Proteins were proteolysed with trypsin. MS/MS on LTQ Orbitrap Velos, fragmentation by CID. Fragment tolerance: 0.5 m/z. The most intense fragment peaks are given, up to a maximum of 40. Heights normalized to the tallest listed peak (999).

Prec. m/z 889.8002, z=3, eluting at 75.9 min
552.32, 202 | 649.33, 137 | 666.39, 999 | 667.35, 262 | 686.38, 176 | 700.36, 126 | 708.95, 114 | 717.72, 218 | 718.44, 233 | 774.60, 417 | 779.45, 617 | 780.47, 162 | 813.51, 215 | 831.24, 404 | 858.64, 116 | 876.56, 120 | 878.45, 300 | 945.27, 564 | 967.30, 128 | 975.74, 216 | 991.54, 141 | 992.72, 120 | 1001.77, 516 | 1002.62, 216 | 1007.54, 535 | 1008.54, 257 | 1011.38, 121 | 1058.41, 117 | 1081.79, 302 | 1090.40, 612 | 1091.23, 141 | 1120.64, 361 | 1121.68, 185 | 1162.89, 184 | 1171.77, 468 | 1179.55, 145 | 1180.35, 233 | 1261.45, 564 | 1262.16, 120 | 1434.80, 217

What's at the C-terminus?
K (lysine).

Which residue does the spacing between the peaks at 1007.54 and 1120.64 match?
Taking the difference yields 113.10, in agreement with leucine or isoleucine (L/I), residue mass 113.08.

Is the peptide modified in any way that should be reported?
No, nothing to report.

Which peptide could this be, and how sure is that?
VLLYGTASADVTQDIIDLLNNQYK (near certain)

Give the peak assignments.
552.32 -> y(4), 666.39 -> y(5) +N, 779.45 -> y(6) +L, 1007.54 -> y(8) +DL, 1120.64 -> y(9) +I, 975.74 -> y(17)(2+), 1011.38 -> y(18)(2+) +A, 1090.40 -> y(20)(2+) +GT, 1171.77 -> y(21)(2+) +Y, 718.44 -> b(7), 876.56 -> b(9) +SA, 991.54 -> b(10) +D, 1434.80 -> b(14), 774.60 -> b(15)(2+) +I, 831.24 -> b(16)(2+) +I, 945.27 -> b(18)(2+) +DL, 1001.77 -> b(19)(2+) +L, 1179.55 -> b(22)(2+) +NNQ, 1261.45 -> b(23)(2+) +Y, 649.33 -> y(5)-NH3, 700.36 -> b(7)-H2O, 708.95 -> b(14)-H2O(2+), 667.35 -> y(5) 13C, 780.47 -> y(6) 13C, 1008.54 -> y(8) 13C, 1121.68 -> y(9) 13C

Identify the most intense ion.
m/z 666.39 corresponds to y(5), i.e. the last 5 residues (NNQYK), charge 1+.

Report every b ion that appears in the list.
b7, b9, b10, b14, b15, b16, b18, b19, b22 and b23.

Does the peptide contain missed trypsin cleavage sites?
The peptide contains none.

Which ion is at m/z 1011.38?
Ion y(18)(2+) is the peak at m/z 1011.38: the last 18 residues (ASADVTQDIIDLLNNQYK), charge 2+.